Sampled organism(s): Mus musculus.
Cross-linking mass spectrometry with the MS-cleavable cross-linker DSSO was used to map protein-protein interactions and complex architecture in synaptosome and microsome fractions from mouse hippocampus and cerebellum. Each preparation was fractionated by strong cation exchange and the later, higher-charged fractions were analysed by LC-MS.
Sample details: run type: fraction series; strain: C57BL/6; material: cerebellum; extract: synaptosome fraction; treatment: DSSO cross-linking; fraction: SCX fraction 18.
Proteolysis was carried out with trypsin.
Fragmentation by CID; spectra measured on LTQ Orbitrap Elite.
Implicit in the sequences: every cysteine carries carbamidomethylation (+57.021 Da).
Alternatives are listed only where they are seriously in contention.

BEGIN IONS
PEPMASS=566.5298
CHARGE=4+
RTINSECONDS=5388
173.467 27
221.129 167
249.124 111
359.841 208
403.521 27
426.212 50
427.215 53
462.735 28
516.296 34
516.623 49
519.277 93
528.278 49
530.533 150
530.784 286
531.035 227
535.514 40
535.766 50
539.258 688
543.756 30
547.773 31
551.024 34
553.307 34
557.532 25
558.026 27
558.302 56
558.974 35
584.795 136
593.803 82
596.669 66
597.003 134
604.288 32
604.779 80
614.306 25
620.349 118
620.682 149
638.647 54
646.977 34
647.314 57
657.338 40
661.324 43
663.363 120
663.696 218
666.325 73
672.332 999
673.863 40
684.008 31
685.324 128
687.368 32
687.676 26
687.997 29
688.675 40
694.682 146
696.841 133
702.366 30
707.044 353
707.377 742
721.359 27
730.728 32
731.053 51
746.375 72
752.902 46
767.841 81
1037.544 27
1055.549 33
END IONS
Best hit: TFTGEHVVALMPEAGS[+27.9949]PQHAR, 0.35
Precursor neutral mass: 2262.090 Da
Identified fragments: a2 (221.13), b2 (249.12), y10^3+ (359.84), y11^3+ (403.52), y8^2+ (426.21), b8-H2O^2+ (427.22), b9-H2O^2+ (462.74), b10-H2O^2+ (519.28), b10^2+ (528.28), y10^2+ (539.26), b11-H2O^2+ (584.80), b11^2+ (593.80), y11^2+ (604.78), y18^3+ (638.65), y12^2+ (661.32), y19^3+ (672.33), y13^2+ (696.84), y20^3+ (721.36), y14^2+ (746.38), b10-H2O (1037.54), b10 (1055.55)